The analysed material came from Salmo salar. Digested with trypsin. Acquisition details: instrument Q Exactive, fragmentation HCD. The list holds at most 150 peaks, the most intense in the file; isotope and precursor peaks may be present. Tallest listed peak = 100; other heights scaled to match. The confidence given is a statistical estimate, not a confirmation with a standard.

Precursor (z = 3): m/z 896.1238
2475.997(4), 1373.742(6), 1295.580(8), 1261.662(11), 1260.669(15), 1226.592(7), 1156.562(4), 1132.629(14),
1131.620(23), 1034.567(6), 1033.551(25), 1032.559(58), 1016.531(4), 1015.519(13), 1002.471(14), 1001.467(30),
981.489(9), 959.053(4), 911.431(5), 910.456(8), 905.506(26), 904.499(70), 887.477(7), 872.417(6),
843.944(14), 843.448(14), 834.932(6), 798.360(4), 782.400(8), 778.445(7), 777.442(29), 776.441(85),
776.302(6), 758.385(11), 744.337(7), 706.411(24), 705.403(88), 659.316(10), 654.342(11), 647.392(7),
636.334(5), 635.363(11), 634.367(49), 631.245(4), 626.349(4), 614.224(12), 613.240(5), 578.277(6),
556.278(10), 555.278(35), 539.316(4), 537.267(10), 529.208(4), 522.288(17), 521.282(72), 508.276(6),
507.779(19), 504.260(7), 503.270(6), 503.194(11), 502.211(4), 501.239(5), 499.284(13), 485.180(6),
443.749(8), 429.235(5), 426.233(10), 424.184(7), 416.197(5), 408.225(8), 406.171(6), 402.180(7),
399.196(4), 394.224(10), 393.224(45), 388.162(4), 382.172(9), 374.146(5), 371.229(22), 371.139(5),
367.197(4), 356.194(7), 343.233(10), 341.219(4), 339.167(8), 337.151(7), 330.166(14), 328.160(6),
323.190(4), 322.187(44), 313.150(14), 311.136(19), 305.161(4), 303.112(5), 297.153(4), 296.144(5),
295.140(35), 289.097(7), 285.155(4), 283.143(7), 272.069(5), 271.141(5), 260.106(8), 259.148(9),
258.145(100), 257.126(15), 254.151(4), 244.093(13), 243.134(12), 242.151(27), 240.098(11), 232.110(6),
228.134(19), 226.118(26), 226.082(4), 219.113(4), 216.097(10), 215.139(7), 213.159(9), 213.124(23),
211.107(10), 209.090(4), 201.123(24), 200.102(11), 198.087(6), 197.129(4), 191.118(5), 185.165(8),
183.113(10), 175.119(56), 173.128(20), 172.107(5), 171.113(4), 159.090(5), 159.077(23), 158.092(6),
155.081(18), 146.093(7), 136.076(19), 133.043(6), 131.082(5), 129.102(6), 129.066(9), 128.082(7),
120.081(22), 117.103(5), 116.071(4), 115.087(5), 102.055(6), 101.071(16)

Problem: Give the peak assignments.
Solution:
175.12	y1 +R
322.19	y2 +F
393.22	y3 +A
521.28	y4 +Q
634.37	y5 +I
705.40	y6 +A
776.44	y7 +A
904.50	y8 +Q
1032.56	y9 +Q
1131.62	y10 +V
1260.67	y11 +E
1373.74	y12 +L
843.45	y16 2+
159.08	b2 +SA
258.15	b3 +V
371.23	b4 +I
499.28	b5 +Q
659.32	b6 +C(cam)
758.39	b7 +V
1001.47	b9 +NE
1226.59	b12 +PGA
158.09	y1-NH3
305.16	y2-NH3
503.27	y4-H2O
504.26	y4-NH3
887.48	y8-NH3
834.93	y16-NH3 2+
131.08	a2
343.23	a4
129.07	int. GA
155.08	int. PG
171.11	int. AV
172.11	int. QA-CO
173.13	int. SL-CO
183.11	int. SL-H2O
185.17	int. VI-CO
191.12	int. AF-CO
198.09	int. GAS-H2O
200.10	int. QA
201.12	int. SL
213.16	int. VI
215.14	int. LE-CO
216.10	int. GAS
219.11	int. AF
226.08	int. NE-H2O
226.12	int. PGA
228.13	int. VQ
232.11	int. C(cam)V-CO
242.15	int. IQ
243.13	int. LE
244.09	int. NE
257.13	int. QQ
260.11	int. C(cam)V
271.14	int. QAA
289.10	int. QC(cam)
313.15	int. PGAS
328.16	int. QQA
330.17	int. SLE
341.22	int. VIQ
356.19	int. VQQ
374.15	int. C(cam)VN
388.16	int. QC(cam)V
399.20	int. QQAA
402.18	int. IQC(cam)
426.23	int. PGASL
429.24	int. SLEV
502.21	int. QC(cam)VN
503.19	int. C(cam)VNE
555.28	int. PGASLE
101.07	imm. Q
102.06	imm. E
120.08	imm. F
133.04	imm. C(cam)
259.15	b3 13C
323.19	y2 13C
394.22	y3 13C
522.29	y4 13C
556.28	int. PGASLE 13C
706.41	y6 13C
777.44	y7 13C
778.45	y7 13C2
843.94	y16 2+ 13C
905.51	y8 13C
1002.47	b9 13C
1132.63	y10 13C
1261.66	y11 13C

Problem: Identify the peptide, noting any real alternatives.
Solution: {"SAVIQC(cam)VNEPGASLEVQQAAIQAFR": "99%"}

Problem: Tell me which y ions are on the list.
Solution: y1, y2, y3, y4, y5, y6, y7, y8, y9, y10, y11, y12 and y16.

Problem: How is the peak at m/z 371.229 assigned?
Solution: The peak at m/z 371.229 belongs to b4, i.e. the first 4 residues (SAVI), charge 1+.